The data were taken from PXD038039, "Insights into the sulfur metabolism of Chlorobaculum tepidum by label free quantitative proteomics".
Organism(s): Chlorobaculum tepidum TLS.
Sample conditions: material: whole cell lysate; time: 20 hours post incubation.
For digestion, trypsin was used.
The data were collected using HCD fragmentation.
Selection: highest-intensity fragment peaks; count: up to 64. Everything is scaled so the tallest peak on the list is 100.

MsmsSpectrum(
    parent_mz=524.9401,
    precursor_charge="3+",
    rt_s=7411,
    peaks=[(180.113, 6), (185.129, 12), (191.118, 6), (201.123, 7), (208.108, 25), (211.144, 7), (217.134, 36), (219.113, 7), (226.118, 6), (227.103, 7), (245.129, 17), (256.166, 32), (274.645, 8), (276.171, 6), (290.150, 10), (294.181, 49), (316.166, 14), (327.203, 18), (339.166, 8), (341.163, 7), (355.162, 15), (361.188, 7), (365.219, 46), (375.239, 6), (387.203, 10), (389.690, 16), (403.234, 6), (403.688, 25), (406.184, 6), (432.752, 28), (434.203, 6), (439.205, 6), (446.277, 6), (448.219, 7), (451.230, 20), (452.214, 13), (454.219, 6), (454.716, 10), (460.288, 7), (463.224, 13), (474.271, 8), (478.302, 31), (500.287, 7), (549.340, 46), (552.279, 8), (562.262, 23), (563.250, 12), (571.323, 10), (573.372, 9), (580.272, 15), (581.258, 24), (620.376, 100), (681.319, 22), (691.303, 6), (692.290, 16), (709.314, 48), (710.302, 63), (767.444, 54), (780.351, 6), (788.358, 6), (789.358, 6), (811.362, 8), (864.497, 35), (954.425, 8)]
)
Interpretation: QPKD(-h2o)EEPFAALAFK
P(correct): 60%
Runners-up: QPKDE(-h2o)EPFAALAFK, probability 25%
Protein match: Elongation factor G (fusA-1, Q8KAG9)
Matched peaks for the first candidate: 294.181 [y2 +FK], 365.219 [y3 +A], 478.302 [y4 +L], 549.340 [y5 +A], 620.376 [y6 +A], 767.444 [y7 +F], 864.497 [y8 +P], 432.752 [y8(2+)], 226.118 [b2 +QP], 451.230 [b4 +KD(-h2o)], 580.272 [b5 +E], 709.314 [b6 +E], 355.162 [b6(2+)], 403.688 [b7(2+) +P], 276.171 [y2-H2O], 460.288 [y4-H2O], 208.108 [b2-H2O], 434.203 [b4-NH3], 562.262 [b5-H2O], 563.250 [b5-NH3], 691.303 [b6-H2O], 692.290 [b6-NH3], 788.358 [b7-H2O], 552.279 [a5], 681.319 [a6], 185.129 [internal AL], 191.118 [internal FA-CO], 217.134 [internal PF-CO], 219.113 [internal FA], 227.103 [internal EP], 245.129 [internal PF], 256.166 [internal AAL], 290.150 [internal FAA], 316.166 [internal PFA], 327.203 [internal AALA], 387.203 [internal PFAA], 403.234 [internal FAAL], 452.214 [internal PKD(-h2o)E], 500.287 [internal PFAAL], 571.323 [internal PFAALA], 581.258 [internal PKD(-h2o)EE]